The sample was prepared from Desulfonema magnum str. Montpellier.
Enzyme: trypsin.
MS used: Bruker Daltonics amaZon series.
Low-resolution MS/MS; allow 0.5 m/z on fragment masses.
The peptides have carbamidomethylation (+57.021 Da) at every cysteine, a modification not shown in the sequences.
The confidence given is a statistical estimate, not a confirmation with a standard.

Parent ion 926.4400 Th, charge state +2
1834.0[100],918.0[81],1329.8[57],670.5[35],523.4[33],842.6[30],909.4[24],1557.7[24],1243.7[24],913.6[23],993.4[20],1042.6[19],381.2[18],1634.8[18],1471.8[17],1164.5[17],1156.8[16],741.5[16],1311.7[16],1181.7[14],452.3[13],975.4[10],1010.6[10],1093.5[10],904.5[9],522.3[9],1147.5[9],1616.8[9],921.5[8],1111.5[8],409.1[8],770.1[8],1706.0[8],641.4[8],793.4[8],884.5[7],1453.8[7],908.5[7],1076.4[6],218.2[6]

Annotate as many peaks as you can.
218.2 is y2 +AK | 452.3 is y4 +AY | 523.4 is y5 +A | 670.5 is y6 +F | 741.5 is y7 +A | 842.6 is y8 +T | 913.6 is y9 +A | 1042.6 is y10 +E | 1156.8 is y11 +N | 1243.7 is y12 +S | 1557.7 is y15 +NLS | 409.1 is b3 +MYN | 522.3 is b4 +L | 1010.6 is b9 | 1111.5 is b10 +T | 1329.8 is b12 +AF | 1471.8 is b14 +AA | 1634.8 is b15 +Y | 1706.0 is b16 +A | 793.4 is b7-NH3 | 921.5 is b8-H2O | 993.4 is b9-NH3 | 1093.5 is b10-H2O | 1164.5 is b11-H2O | 1311.7 is b12-H2O | 1453.8 is b14-H2O | 1616.8 is b15-H2O | 381.2 is a3 or y3

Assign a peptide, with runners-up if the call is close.
MYNLSSNEATAFAAYAK
Match confidence: very strong, 99%

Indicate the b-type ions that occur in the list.
b3, b4, b9, b10, b12, b14, b15 and b16.